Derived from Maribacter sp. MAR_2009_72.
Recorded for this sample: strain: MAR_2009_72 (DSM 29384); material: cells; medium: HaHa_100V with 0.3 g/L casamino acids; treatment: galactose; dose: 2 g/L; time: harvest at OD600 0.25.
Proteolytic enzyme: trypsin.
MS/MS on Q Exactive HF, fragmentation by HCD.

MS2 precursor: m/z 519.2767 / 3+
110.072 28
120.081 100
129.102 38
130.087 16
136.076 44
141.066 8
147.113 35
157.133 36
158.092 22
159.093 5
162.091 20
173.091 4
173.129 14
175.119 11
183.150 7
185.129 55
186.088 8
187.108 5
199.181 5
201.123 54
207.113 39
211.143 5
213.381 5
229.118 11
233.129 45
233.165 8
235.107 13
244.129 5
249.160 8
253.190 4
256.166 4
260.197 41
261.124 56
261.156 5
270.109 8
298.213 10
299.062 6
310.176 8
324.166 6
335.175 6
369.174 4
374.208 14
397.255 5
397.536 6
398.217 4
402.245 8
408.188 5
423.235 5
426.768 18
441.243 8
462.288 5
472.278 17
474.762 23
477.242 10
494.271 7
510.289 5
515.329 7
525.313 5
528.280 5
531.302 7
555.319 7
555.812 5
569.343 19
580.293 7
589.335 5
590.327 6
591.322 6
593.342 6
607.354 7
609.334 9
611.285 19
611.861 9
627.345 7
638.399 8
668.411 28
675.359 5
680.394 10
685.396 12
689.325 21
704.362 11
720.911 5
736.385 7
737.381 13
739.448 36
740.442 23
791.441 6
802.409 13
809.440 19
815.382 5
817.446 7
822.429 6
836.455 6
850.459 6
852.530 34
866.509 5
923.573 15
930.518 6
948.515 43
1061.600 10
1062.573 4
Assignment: FSPYLPIEHPDIK
Est. probability: 99%
Competing matches: none in contention
Modifications: none
Elemental formula: C75H110N16O20
Error: +0.0 ppm
Matched intensity: 36%
Cleavages seen: 7 of 12
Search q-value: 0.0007
Stretches of unproven order: F1-S2, P3-Y4, P6-E8, P10-D11
Identified fragments:
- imm(H), 110.072
- imm(F), 120.081
- y1-H2O, 129.102
- y1-NH3, 130.087
- imm(Y), 136.076
- y1, 147.113
- a2, 207.113
- b2, 235.107
- y2, 260.197
- internal-PYL, 374.208
- y11 3+, 441.243
- y4, 472.278
- y8 2+, 474.762
- internal-PIEH, 477.242
- y9 2+, 531.302
- y5-H2O, 591.322
- y5, 609.334
- internal-PIEHPD, 689.325
- y8, 948.515
- y9, 1061.600
Probably mixed in: KGDNLVIIDDSIVR (3+), giving y1 175.119, b5 528.280, y5 589.335, b6 627.345, y6 704.362, y7 817.446